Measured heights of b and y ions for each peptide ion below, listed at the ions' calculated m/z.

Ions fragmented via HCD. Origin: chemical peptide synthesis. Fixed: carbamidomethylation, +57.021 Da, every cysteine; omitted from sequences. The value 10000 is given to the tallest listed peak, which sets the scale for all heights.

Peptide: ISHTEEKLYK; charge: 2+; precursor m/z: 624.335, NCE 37
147.1128/10000 "y1"
201.1234/800 "b2"
310.1761/10000 "y2"
338.1823/2900 "b3"
423.2602/3201 "y3"
439.2299/1700 "b4"
524.2771/6299 "y8(2+)"
551.3552/1899 "y4"
567.7931/4700 "y9(2+)"
680.3978/2400 "y5"
697.3151/2200 "b6"
809.4404/2800 "y6"
825.4101/3301 "b7"
910.4880/9702 "y7"
938.4942/1200 "b8"
1047.5470/1500 "y8"
1101.5575/900 "b9"
1134.5790/1100 "y9"

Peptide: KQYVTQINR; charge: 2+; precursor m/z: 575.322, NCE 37
175.1190/2021 "y1"
257.1608/1383 "b2"
289.1619/958 "y2"
402.2459/851 "y3"
420.2242/638 "b3"
519.2925/213 "b4"
530.3045/1277 "y4"
631.3522/4787 "y5"
730.4206/4042 "y6"
893.4839/10000 "y7"
1021.5425/4468 "y8"

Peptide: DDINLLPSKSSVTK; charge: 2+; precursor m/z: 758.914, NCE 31
147.1128/400 "y1"
231.0612/600 "b2"
248.1605/700 "y2"
344.1452/1300 "b3"
347.2289/100 "y3"
417.2400/300 "y8(2+)"
434.2609/300 "y4"
458.1881/2900 "b4"
473.7820/200 "y9(2+)"
521.2930/600 "y5"
571.2722/3201 "b5"
587.3455/700 "y11(2+)"
643.8876/400 "y12(2+)"
649.3879/200 "y6"
684.3563/400 "b6"
736.4199/400 "y7"
833.4727/10000 "y8"
946.5568/3101 "y9"
1059.6409/900 "y10"
1173.6837/900 "y11"